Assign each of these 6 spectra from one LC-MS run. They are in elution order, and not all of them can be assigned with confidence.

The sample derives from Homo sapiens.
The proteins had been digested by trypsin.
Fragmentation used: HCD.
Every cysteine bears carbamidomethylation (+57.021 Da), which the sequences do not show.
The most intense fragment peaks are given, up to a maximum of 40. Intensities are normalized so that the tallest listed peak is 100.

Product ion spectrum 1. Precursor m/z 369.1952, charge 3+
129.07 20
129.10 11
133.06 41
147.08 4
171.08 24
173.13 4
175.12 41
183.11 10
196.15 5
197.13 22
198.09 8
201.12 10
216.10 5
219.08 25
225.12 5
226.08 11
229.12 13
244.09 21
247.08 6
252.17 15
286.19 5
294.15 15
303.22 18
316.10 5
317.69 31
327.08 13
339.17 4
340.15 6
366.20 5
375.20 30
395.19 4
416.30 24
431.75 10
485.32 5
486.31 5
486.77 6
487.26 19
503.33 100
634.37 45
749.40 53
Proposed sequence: N(+0.98)QIDMSLKR (moderate, 65%); or NQ(+0.98)IDMSLKR (very weak, 30%)
Localization is not certain.
Source protein: Glomulin (GLMN, Q92990)
Protein positions: 426-434
Peak assignments for the leading candidate:
- int SL-CO, 173.13
- y1+, 175.12
- int SL-H2O, 183.11
- int SL, 201.12
- a2+, 216.10
- int MS, 219.08
- b2-H2O+, 226.08
- int ID, 229.12
- b2+, 244.09
- int DM, 247.08
- y4++, 252.17
- y2-NH3+, 286.19
- y2+, 303.22
- y5++, 317.69
- b3-H2O+, 339.17
- b3-NH3+, 340.15
- y6-H2O++, 366.20
- y6++, 375.20
- y3+, 416.30
- y7++, 431.75
- y4-H2O+, 485.32
- y4-NH3+, 486.31
- y8-H2O++, 486.77
- y8-NH3++, 487.26
- y4+, 503.33
- y5+, 634.37
- y6+, 749.40

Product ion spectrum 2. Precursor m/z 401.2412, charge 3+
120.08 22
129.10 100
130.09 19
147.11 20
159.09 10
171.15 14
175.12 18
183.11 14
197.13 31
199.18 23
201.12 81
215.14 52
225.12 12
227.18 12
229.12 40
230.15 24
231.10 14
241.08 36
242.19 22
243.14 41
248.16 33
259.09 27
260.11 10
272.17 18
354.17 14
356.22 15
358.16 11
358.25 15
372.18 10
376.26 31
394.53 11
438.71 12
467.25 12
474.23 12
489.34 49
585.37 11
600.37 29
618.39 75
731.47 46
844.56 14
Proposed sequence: VEELIEIKTK (very strong, 99%)
Mods: none
Calculated monoisotopic mass: 1200.6966 Da
Explained intensity: 82%
Source protein: Glomulin (GLMN, Q92990)
Protein positions: 575-584
Order not fixed by the main ion series: V1-E2
Peak assignments:
- y1-H2O+, 129.10
- y1-NH3+, 130.09
- y1+, 147.11
- int LI-CO, 199.18
- a2+, 201.12
- int EL-CO, 215.14
- int EL-H2O, 225.12
- int LI, 227.18
- b2+, 229.12
- y2-H2O+, 230.15
- int EE-CO, 231.10
- int EE-H2O, 241.08
- int IK, 242.19
- int EL, 243.14
- y2+, 248.16
- int EE, 259.09
- int EEL-H2O, 354.17
- int ELI, 356.22
- b3+, 358.16
- y3-H2O+, 358.25
- int EEL, 372.18
- y3+, 376.26
- y4+, 489.34
- y5-H2O+, 600.37
- y5+, 618.39
- y6+, 731.47
- y7+, 844.56

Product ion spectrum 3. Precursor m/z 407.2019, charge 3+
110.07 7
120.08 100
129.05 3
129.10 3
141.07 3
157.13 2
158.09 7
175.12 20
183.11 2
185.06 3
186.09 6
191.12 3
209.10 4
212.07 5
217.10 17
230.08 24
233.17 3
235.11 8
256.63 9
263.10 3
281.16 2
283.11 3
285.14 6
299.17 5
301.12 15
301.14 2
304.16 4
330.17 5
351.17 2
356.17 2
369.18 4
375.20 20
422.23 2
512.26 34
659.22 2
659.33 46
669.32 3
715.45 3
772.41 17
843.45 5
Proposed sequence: FDNALFHAER (very strong, 99%)
Mods: none
Calculated monoisotopic mass: 1218.5782 Da
Explained intensity: 85%
Source protein: Amyloid protein-binding protein 2 (APPBP2, Q92624)
Protein positions: 350-359
Order not fixed by the main ion series: F1-D2
Peak assignments:
- imm. H, 110.07
- imm. F, 120.08
- y1-NH3+, 158.09
- y1+, 175.12
- int NA, 186.09
- int HA, 209.10
- int DN, 230.08
- a2+, 235.11
- y4++, 256.63
- b2+, 263.10
- int FH, 285.14
- int NAL, 299.17
- int DNA, 301.12
- y2+, 304.16
- y5++, 330.17
- int FHA, 356.17
- y3+, 375.20
- y7++, 422.23
- y4+, 512.26
- y5+, 659.33
- y6+, 772.41
- y7+, 843.45

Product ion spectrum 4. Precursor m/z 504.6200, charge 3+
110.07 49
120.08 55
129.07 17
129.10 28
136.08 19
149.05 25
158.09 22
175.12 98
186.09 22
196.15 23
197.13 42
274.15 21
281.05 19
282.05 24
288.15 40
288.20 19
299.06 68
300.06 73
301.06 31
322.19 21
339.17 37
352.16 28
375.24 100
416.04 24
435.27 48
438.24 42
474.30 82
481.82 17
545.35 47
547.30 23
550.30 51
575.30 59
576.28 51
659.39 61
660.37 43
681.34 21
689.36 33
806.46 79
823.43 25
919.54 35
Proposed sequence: QIDVHIFNAVSLR (very strong, 99%)
Mods: none
Calculated monoisotopic mass: 1510.8256 Da
Explained intensity: 62%
Source protein: Kelch domain-containing protein 3 (KLHDC3, Q9BQ90)
Protein positions: 43-55
Order not fixed by the main ion series: Q1-H5
Peak assignments:
- imm. H, 110.07
- imm. F, 120.08
- y1-NH3+, 158.09
- y1+, 175.12
- int NA, 186.09
- b5-H2O++, 288.15
- y2+, 288.20
- b3-H2O+, 339.17
- int DVH, 352.16
- y3+, 375.24
- b4-H2O+, 438.24
- y4+, 474.30
- y5+, 545.35
- b5-H2O+, 575.30
- b5-NH3+, 576.28
- y6+, 659.39
- b12-H2O++, 660.37
- b6-NH3+, 689.36
- y7+, 806.46
- y8+, 919.54

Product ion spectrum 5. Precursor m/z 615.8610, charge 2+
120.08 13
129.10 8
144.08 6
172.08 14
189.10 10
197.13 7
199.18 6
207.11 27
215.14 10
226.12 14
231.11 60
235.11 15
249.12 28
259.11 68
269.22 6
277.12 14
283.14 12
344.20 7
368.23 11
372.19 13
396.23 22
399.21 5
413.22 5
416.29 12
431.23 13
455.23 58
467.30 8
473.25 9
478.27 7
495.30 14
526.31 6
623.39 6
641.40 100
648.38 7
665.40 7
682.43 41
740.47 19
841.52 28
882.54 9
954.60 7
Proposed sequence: (+42.01)-SFLTVPQGLVK (very strong, 99%)
Mods: acetylation on the N-terminus
Calculated monoisotopic mass: 1229.7020 Da
Explained intensity: 53%
Source protein: Glomulin (GLMN, Q92990)
Protein positions: 360-370
Order not fixed by the main ion series: S1-F2, P6-Q7, G8-K11
Peak assignments:
- imm. F, 120.08
- y1-H2O+, 129.10
- int VP, 197.13
- int LT, 215.14
- int PQ, 226.12
- a2+, 249.12
- b2-H2O+, 259.11
- b2+, 277.12
- int PQG, 283.14
- b3-H2O+, 372.19
- int PQGL, 396.23
- y4+, 416.29
- int PQGLV, 495.30
- y6+, 641.40
- y7+, 740.47
- y8+, 841.52
- y9+, 954.60

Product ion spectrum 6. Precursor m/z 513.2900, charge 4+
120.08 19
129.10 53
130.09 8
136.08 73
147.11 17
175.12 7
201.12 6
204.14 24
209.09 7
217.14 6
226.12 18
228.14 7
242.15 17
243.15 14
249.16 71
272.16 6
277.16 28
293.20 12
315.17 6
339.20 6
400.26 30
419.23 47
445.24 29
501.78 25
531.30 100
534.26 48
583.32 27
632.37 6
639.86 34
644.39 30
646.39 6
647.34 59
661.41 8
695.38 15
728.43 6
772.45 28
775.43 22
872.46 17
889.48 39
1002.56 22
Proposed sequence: KSLAMLQLYINKLDSQGK (very strong, 99%)
Mods: none
Calculated monoisotopic mass: 2049.1292 Da
Explained intensity: 90%
Source protein: Glomulin (GLMN, Q92990)
Protein positions: 383-400
Order not fixed by the main ion series: K1-A4, S15-Q16
Peak assignments:
- y1-H2O+, 129.10
- y1-NH3+, 130.09
- imm. Y, 136.08
- y1+, 147.11
- int SL, 201.12
- y2+, 204.14
- int IN, 228.14
- int LQ, 242.15
- int NK, 243.15
- int LY-CO, 249.16
- int SLA, 272.16
- int LY, 277.16
- y3-NH3+, 315.17
- b4+, 400.26
- y4+, 419.23
- y8++, 445.24
- y9++, 501.78
- b5+, 531.30
- y5+, 534.26
- y10++, 583.32
- y11++, 639.86
- b6+, 644.39
- y6+, 647.34
- y12-NH3++, 695.38
- b7+, 772.45
- y7+, 775.43
- y8-NH3+, 872.46
- y8+, 889.48
- y9+, 1002.56